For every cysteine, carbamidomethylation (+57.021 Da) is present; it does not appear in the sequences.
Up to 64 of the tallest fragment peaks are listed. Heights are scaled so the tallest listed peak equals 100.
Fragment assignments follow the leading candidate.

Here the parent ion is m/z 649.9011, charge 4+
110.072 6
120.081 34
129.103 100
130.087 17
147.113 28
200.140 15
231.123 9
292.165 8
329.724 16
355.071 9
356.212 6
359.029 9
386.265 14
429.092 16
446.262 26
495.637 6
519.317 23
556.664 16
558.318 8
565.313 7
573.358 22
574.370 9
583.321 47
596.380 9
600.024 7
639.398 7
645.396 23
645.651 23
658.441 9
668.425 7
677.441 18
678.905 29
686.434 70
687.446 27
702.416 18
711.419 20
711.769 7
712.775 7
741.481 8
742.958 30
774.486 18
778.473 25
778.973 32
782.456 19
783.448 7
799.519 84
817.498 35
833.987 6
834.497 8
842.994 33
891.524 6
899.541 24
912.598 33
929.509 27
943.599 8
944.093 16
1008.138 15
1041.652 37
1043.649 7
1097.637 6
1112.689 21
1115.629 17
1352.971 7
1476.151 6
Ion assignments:
y1: 147.113
y4: 446.262
y5: 583.321
y5(2+): 292.165
y6: 711.419
y6(2+): 356.212
y7: 782.456
y8: 929.509
y10: 1115.629
y10(2+): 558.318
y12(2+): 678.905
y13(2+): 742.958
y13(3+): 495.637
y14(2+): 778.473
y14(3+): 519.317
y15(2+): 842.994
y16(2+): 899.541
y16(3+): 600.024
b5: 573.358
b6: 686.434
b7: 799.519
b8: 912.598
b9: 1041.652
b10: 1112.689
b12(2+): 677.441
b13(2+): 741.481
b17(2+): 943.599
b21(3+): 774.486
b22(3+): 817.498
y1-H2O: 129.103
y1-NH3: 130.087
y5-H2O: 565.313
y15-H2O(2+): 833.987
b6-H2O: 668.425
a6: 658.441
precursor-H2O(4+): 645.396
precursor-NH3(4+): 645.651
int. AK: 200.140
Imm-H: 110.072
Imm-F: 120.081
y14(2+) isotope: 778.973
b17(2+) isotope: 944.093
Potential peptides:
* VFRGLLLLEAKLKSVFAKHGLEK	secure
Modifications: none
Calculated monoisotopic mass: 2595.5628 Da
Precursor error: +4.8 ppm
Matched intensity: 81%
Protein's organism: Homo sapiens
Neutral mass: 2595.575 Da

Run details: Species sampled: Homo sapiens. Proteins were proteolysed with trypsin. Fragment ions were generated by HCD.